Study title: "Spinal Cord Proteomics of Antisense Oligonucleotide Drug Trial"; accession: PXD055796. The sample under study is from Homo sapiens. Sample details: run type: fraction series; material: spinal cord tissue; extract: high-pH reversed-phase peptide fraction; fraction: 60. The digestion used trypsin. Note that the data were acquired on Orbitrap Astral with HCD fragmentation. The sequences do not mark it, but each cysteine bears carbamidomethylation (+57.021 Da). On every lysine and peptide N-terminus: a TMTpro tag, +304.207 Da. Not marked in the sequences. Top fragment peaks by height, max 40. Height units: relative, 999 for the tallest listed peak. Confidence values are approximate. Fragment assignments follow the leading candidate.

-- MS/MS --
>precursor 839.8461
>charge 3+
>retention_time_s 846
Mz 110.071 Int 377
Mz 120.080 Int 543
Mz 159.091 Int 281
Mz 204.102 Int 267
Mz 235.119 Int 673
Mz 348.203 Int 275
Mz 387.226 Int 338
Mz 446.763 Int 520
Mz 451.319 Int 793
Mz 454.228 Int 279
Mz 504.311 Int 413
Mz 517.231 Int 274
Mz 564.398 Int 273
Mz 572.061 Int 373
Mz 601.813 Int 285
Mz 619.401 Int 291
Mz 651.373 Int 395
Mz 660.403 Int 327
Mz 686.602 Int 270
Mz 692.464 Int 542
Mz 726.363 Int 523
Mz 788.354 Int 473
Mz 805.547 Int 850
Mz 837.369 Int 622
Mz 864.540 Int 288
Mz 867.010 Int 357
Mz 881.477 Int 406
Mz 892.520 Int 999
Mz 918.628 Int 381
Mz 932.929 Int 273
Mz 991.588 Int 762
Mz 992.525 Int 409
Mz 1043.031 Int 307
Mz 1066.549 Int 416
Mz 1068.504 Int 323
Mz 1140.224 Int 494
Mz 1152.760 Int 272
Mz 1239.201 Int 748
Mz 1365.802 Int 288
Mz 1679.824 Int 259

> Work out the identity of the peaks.
110.071 → imm(H)
120.080 → imm(F)
348.203 → internal PHI
451.319 → y1
504.311 → b2
564.398 → y2
651.373 → b3
692.464 → y3
805.547 → y4
892.520 → b5
918.628 → y5
991.588 → b6
1152.760 → y7
1365.802 → b9

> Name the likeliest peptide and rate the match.
QAFLQVFVQPHIIQLK
ID confidence: 99%

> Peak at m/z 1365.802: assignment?
At m/z 1365.802: b9, corresponding to the first 9 residues (QAFLQVFVQ), charge 1+.

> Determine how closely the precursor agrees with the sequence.
The m/z calculates to 839.8449, so the error is +1.4 ppm.